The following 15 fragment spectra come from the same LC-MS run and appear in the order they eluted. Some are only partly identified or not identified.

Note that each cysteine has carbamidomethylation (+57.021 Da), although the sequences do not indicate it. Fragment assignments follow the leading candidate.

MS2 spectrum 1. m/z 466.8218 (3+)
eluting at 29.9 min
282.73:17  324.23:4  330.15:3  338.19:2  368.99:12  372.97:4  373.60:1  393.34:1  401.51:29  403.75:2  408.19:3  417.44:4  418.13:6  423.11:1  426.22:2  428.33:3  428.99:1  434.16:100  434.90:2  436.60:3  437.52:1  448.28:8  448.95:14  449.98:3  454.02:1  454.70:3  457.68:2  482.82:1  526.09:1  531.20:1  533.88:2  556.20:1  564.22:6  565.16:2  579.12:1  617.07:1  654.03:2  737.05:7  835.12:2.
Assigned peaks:
mz,ion
338.19,y2
564.22,y4
282.73,y4++
372.97,y5++
454.70,y6++
654.03,b4
556.20,b4-H3PO4
737.05,b5-H3PO4
368.99,b5-H3PO4++
417.44,b6-H3PO4++
434.16,precursor-H3PO4+++
565.16,y4 isotope
Putative peptide: S(ph)RS(ph)YT(ph)PEYR
Reliability: 95%
Error: -1.4 ppm | Taxon: Mus musculus | Precursor neutral mass: 1397.444 Da

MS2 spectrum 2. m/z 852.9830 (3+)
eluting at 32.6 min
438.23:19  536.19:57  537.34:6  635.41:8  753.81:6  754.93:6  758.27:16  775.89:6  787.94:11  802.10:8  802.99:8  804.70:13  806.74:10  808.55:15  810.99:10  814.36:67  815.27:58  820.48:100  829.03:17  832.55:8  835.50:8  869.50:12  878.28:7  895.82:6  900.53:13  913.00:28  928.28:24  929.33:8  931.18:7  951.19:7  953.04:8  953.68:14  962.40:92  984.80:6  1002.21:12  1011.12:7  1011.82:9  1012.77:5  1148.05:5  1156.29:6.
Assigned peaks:
mz,ion
536.19,y4
635.41,y5
900.53,y15++
928.28,b10
1156.29,b12
1011.82,b19++
438.23,y4-H3PO4
804.70,b16-H3PO4++
869.50,b17-H3PO4++
913.00,b18-H3PO4++
758.27,b8 or y12++
806.74,y13-NH3++ or y13-H2O++
820.48,precursor-H3PO4+++
929.33,b10 isotope
Putative peptide: VGECSGPAAVNNS(ph)S(ph)DTESVPS(ph)PR
Reliability: 30%
Other possibilities: VGECSGPAAVNNSS(ph)DTES(ph)VPS(ph)PR [15%]; VGECSGPAAVNNS(ph)SDTES(ph)VPS(ph)PR [15%]; VGECSGPAAVNNSS(ph)DT(ph)ESVPS(ph)PR [10%]
Precursor neutral mass: 2555.927 Da

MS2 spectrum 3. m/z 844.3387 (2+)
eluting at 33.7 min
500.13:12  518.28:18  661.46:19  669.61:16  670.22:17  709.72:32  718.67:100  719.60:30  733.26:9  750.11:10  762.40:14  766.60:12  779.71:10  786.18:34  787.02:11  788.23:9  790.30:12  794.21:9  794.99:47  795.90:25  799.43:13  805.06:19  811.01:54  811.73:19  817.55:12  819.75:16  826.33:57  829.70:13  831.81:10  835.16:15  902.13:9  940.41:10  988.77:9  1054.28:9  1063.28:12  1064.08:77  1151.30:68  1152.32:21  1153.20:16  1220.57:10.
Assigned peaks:
mz,ion
790.30,y6
1054.28,y8
1151.30,y9
718.67,y12++
762.40,y13++
1064.08,b9
1063.28,b10-H3PO4
794.99,precursor-H3PO4++
1152.32,y9 isotope
Putative peptide: YSPTSPTYS(ph)PTT(ph)PK isolated at M+1
Reliability: 70%
Other possibilities: YSPTSPTYS(ph)PT(ph)TPK isolated at M+1 [15%]
Taxon: Mus musculus | Precursor neutral mass: 1686.663 Da (M+1 peak)

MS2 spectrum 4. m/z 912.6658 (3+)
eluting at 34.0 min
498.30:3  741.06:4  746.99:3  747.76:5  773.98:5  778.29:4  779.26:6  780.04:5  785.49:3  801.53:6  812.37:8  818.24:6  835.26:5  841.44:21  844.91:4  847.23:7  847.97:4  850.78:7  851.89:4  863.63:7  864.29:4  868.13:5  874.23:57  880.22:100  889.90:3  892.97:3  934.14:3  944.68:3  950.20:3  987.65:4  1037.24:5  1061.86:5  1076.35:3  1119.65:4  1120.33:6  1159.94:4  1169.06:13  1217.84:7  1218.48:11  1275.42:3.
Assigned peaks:
mz,ion
801.53,y13++
1076.35,y17++
1217.84,y20++
1275.42,y21++
498.30,b5
1169.06,y20-H3PO4++
1037.24,b10-H3PO4
880.22,precursor-H3PO4+++
Putative peptide: VSDPVSS(ph)S(ph)ESS(ph)DQEKEEEAATER
Reliability: 10%
Other possibilities: VSDPVSS(ph)S(ph)ESSDQEKEEEAAT(ph)ER [10%]; VSDPVS(ph)S(ph)SESS(ph)DQEKEEEAATER [5%]; VSDPVS(ph)SS(ph)ESS(ph)DQEKEEEAATER [5%]
Precursor neutral mass: 2734.976 Da

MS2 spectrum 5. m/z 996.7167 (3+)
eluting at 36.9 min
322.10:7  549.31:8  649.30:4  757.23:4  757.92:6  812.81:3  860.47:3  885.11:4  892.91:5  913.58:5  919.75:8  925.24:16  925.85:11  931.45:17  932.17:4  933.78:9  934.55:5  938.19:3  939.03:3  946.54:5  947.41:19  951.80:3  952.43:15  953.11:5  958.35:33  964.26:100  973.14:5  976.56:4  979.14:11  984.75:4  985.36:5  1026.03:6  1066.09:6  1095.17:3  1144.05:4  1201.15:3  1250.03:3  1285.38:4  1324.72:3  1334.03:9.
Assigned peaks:
mz,ion
322.10,y2
549.31,y9++
649.30,y11++
757.23,y13++
933.78,y16++
1026.03,y18++
1250.03,y21++
938.19,b8
946.54,b17++
1334.03,b24++
885.11,y16-H3PO4++
1144.05,y20-H3PO4++
1201.15,y21-H3PO4++
931.45,y25-H3PO4+++
1285.38,b24-H3PO4++
925.85,y24+++ or y16-NH3++
964.26,precursor-H3PO4+++
Putative peptide: VDSSTNS(ph)S(ph)PSPQQSESLS(ph)PAHTSDFR
Reliability: 35%
Other possibilities: VDSSTNSS(ph)PS(ph)PQQSESLS(ph)PAHTSDFR [30%]; VDSSTNS(ph)SPS(ph)PQQSESLS(ph)PAHTSDFR [10%]
Precursor neutral mass: 2987.128 Da

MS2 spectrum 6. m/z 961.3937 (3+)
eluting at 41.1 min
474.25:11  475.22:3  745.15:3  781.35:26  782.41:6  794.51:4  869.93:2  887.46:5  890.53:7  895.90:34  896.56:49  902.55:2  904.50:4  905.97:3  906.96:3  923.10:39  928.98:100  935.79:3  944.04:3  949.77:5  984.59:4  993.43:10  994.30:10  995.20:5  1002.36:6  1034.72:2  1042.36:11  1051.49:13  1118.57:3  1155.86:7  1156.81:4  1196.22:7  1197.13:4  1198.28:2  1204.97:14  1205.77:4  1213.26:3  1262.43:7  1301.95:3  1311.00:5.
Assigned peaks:
mz,ion
474.25,y4
781.35,y7
1118.57,y22++
1051.49,b19++
1311.00,b24++
994.30,b7-H2O
1042.36,b19-H2O++
1155.86,b22-H3PO4++
1204.97,b22++ or b23-H3PO4++
928.98,precursor-H3PO4+++
475.22,y4 isotope
782.41,y7 isotope
Putative peptide: S(ph)RS(ph)RS(ph)PTPPSAAGLGSNS(ph)APPIPDSR
Reliability: 10%
Other possibilities: S(ph)RS(ph)RS(ph)PTPPSAAGLGS(ph)NSAPPIPDSR [10%]; S(ph)RS(ph)RS(ph)PT(ph)PPSAAGLGSNSAPPIPDSR [5%]; SRS(ph)RS(ph)PT(ph)PPSAAGLGSNS(ph)APPIPDSR [5%]
Precursor neutral mass: 2881.159 Da

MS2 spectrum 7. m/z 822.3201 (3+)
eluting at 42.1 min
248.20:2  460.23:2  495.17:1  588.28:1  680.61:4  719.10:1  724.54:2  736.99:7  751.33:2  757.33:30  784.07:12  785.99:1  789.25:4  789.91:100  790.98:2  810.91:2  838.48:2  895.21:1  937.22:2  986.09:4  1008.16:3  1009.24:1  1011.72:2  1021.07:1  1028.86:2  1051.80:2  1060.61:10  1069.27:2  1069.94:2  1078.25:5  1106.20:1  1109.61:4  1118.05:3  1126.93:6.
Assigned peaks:
mz,ion
460.23,y4
680.61,y12++
736.99,y13++
986.09,y17++
1126.93,y19++
1109.61,b19++
895.21,b8-H3PO4
1008.16,b9-H3PO4
1060.61,b19-H3PO4++
789.91,precursor-H3PO4+++
1009.24,b9-H3PO4 isotope
Putative peptide: VIS(ph)DS(ph)ESDIGGS(ph)DVEFKPDTK
Reliability: 65%
Other possibilities: VIS(ph)DSES(ph)DIGGS(ph)DVEFKPDTK [25%]; VISDS(ph)ES(ph)DIGGS(ph)DVEFKPDTK [5%]
Taxon: Mus musculus | Precursor neutral mass: 2463.938 Da

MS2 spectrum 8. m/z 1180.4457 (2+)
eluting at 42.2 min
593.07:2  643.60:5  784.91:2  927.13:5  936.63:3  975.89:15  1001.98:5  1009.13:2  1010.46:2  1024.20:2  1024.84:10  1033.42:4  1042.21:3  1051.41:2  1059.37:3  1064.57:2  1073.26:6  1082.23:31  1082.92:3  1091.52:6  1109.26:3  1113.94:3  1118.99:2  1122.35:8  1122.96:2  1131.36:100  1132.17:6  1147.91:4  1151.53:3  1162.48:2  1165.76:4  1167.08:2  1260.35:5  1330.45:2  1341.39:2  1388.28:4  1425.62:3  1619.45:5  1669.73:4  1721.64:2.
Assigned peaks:
mz,ion
1082.23,y9
1669.73,y15
1024.84,y18++
1064.57,y9-H2O
975.89,y18-H3PO4++
593.07,b6-H3PO4
1051.41,b11-H3PO4
1260.35,b12-H2O
1619.45,b15-H2O
1131.36,precursor-H3PO4++
Putative peptide: SGS(ph)PS(ph)DNSGAEEMEVS(ph)LAKPK
Reliability: 30%
Other possibilities: SGS(ph)PS(ph)DNS(ph)GAEEMEVSLAKPK [25%]; SGS(ph)PSDNS(ph)GAEEMEVS(ph)LAKPK [5%]
Precursor neutral mass: 2358.877 Da

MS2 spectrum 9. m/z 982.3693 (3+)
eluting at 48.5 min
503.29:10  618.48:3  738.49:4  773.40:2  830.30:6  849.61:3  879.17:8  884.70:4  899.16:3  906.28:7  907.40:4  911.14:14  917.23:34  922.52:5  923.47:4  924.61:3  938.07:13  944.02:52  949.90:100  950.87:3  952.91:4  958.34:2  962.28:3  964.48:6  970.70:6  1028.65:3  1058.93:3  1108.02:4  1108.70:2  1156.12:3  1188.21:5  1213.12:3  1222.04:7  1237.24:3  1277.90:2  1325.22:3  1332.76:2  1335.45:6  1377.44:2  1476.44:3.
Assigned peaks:
mz,ion
503.29,y5
906.28,y10
1188.21,y12
1108.02,y20++
738.49,b13++
879.17,b15++
1222.04,b22++
1335.45,b25++
1058.93,y20-H3PO4++
830.30,b15-H3PO4++
1028.65,b19-H3PO4++
949.90,precursor-H3PO4+++
907.40,y10 isotope
Putative peptide: APLSFTNPLHS(ph)DDS(ph)DS(ph)DGGSSDGAVTR
Reliability: 15%
Other possibilities: APLS(ph)FTNPLHSDDS(ph)DS(ph)DGGSSDGAVTR [15%]; APLS(ph)FTNPLHS(ph)DDSDS(ph)DGGSSDGAVTR [10%]; APLSFT(ph)NPLHSDDS(ph)DS(ph)DGGSSDGAVTR [5%]
Precursor neutral mass: 2944.086 Da

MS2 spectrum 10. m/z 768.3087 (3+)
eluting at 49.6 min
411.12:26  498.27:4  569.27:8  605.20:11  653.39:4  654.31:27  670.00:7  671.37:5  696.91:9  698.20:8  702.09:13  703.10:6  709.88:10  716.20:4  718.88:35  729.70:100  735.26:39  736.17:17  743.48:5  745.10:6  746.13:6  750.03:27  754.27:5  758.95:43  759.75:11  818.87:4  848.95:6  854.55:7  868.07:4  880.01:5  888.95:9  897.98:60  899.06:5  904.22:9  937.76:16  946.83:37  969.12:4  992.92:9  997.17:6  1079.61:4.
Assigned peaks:
mz,ion
411.12,y3
498.27,y4
569.27,y5
698.20,y6
997.17,y9
868.07,b16++
946.83,b18++
671.37,y7-H3PO4
716.20,b6-H2O
605.20,b12-H3PO4++
718.88,b14-H3PO4++
758.95,b14-H2O++
754.27,b15-H3PO4++
818.87,b16-H3PO4++
854.55,b17-H3PO4++
897.98,b18-H3PO4++
937.76,b18-H2O++
735.26,precursor-H3PO4+++
Putative peptide: S(ph)S(ph)KASLGSLEGEVEAEASS(ph)PK
Reliability: 25%
Other possibilities: SS(ph)KAS(ph)LGSLEGEVEAEASS(ph)PK [20%]; S(ph)SKAS(ph)LGSLEGEVEAEASS(ph)PK [15%]; SS(ph)KASLGS(ph)LEGEVEAEASS(ph)PK [5%]
Precursor neutral mass: 2301.904 Da

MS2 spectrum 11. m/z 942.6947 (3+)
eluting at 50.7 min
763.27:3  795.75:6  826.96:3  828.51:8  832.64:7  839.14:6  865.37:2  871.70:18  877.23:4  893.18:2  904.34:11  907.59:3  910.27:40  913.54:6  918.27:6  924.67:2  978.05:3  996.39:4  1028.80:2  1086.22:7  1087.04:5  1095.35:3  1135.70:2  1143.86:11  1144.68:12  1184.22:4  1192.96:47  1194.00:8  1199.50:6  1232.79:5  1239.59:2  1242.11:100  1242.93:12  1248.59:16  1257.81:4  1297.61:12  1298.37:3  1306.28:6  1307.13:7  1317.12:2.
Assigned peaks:
mz,ion
1143.86,y18++
1242.11,y20++
828.51,y20+++
871.70,y21+++
1297.61,y21-H2O++
1144.68,y19-H3PO4++ or b19++
1192.96,y20-H3PO4++ or y19++
910.27,precursor-H3PO4+++
Putative peptide: TLEPVDTEEDS(ph)DAS(ph)DEDS(ph)LHLLR
Reliability: 30%
Other possibilities: TLEPVDT(ph)EEDS(ph)DASDEDS(ph)LHLLR [20%]; TLEPVDT(ph)EEDSDAS(ph)DEDS(ph)LHLLR [20%]; TLEPVDT(ph)EEDS(ph)DAS(ph)DEDSLHLLR [15%]
Taxon: Mus musculus | Precursor neutral mass: 2825.062 Da

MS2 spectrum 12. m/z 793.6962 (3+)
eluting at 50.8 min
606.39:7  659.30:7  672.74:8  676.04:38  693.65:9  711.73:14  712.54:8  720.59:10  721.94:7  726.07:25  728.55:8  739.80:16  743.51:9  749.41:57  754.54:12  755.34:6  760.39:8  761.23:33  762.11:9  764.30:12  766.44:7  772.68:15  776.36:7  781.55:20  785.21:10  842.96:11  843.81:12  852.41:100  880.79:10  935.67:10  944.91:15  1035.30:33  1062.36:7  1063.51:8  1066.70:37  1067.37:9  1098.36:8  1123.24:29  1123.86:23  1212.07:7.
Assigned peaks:
mz,ion
676.04,y6
1062.36,y9
1035.30,b11
739.80,b15++
852.41,b17++
880.79,b18++
944.91,b19++
1066.70,b21++
1123.86,b22++
Putative peptide: NGPGPPELGSEPANCLIGQEDLD
Reliability: 60%
Precursor neutral mass: 2378.067 Da

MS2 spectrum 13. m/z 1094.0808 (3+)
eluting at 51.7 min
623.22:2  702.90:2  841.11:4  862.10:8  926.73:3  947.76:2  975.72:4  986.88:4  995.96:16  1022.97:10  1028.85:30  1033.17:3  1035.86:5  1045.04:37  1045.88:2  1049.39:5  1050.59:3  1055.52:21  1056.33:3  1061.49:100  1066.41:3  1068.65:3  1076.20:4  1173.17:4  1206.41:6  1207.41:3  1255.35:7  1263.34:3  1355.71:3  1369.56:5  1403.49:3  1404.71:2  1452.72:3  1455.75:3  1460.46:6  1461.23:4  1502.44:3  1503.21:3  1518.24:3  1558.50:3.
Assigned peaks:
mz,ion
862.10,y14++
1066.41,y17++
1045.04,y25+++
623.22,b5
1055.52,y8-NH3
702.90,y12-H3PO4++
1518.24,y25-H3PO4++
841.11,b14-H3PO4++
947.76,b16-H3PO4++
1056.33,y8-NH3 isotope
Putative peptide: FRGDFDS(ph)DEES(ph)LGYTLESDEEEET(ph)LK
Reliability: 30%
Other possibilities: FRGDFDS(ph)DEES(ph)LGYTLES(ph)DEEEETLK [20%]
Precursor neutral mass: 3279.221 Da

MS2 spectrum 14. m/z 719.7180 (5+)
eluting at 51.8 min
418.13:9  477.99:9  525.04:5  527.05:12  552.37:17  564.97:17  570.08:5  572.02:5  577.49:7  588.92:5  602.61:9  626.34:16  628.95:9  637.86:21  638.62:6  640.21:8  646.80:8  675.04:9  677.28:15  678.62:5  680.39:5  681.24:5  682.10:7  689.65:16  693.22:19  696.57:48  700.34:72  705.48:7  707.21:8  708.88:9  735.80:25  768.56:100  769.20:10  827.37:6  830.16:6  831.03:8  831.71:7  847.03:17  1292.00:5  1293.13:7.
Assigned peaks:
mz,ion
477.99,y8++
626.34,y11++
707.21,y18+++
768.56,y20+++
700.34,precursor-H3PO4^5
Putative peptide: AQAPTS(ph)PPCNSTPSSLLLNCS(ph)PSLS(ph)PLHPAPR
Reliability: 30%
Other possibilities: AQAPTSPPCNST(ph)PSSLLLNCS(ph)PSLS(ph)PLHPAPR [5%]
Precursor neutral mass: 3593.554 Da

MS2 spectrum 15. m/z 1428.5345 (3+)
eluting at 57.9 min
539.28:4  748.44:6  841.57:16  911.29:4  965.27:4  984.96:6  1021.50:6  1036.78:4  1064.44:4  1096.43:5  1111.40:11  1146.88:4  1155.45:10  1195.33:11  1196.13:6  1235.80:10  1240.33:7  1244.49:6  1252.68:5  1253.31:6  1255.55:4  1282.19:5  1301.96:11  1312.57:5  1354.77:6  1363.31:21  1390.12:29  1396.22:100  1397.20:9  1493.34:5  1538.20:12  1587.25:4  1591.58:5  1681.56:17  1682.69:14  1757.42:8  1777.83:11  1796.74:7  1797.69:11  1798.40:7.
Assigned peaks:
mz,ion
911.29,y7
1111.40,y9
1240.33,y10
1681.56,y14
841.57,y14++
1796.74,y15
1312.57,y22++
1244.49,b21++
1301.96,b22++
1587.25,b27++
1363.31,y24-H3PO4++
539.28,b5-H2O
965.27,b9-H3PO4
1757.42,b15-H2O
1195.33,b21-H3PO4++
1253.31,b22-H3PO4++
1538.20,b27-H3PO4++
1235.80,b21-NH3++ or b21-H2O++
1396.22,precursor-H3PO4+++
1682.69,y14 isotope
Putative peptide: EAAERPS(ph)LEDS(ph)DLSDS(ph)GDELMDPACLEAEYDQGLCR
Reliability: 25%
Other possibilities: EAAERPS(ph)LEDSDLS(ph)DS(ph)GDELMDPACLEAEYDQGLCR [20%]; EAAERPSLEDS(ph)DLS(ph)DS(ph)GDELMDPACLEAEYDQGLCR [20%]; EAAERPS(ph)LEDS(ph)DLS(ph)DSGDELMDPACLEAEYDQGLCR [20%]
Taxon: Mus musculus | Precursor neutral mass: 4282.582 Da

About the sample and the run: The sample is from Mus musculus. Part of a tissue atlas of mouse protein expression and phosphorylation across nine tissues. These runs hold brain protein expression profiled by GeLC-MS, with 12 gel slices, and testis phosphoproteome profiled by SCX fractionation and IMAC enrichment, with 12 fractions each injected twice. Sample conditions: run type: fraction series; material: testis; extract: phosphopeptides, SCX-IMAC enrichment; fraction: 2. Digestion of the proteins employed trypsin. The spectra come from LTQ Orbitrap, and fragmentation was by CID. Expect fragment mass errors of up to 0.5 m/z.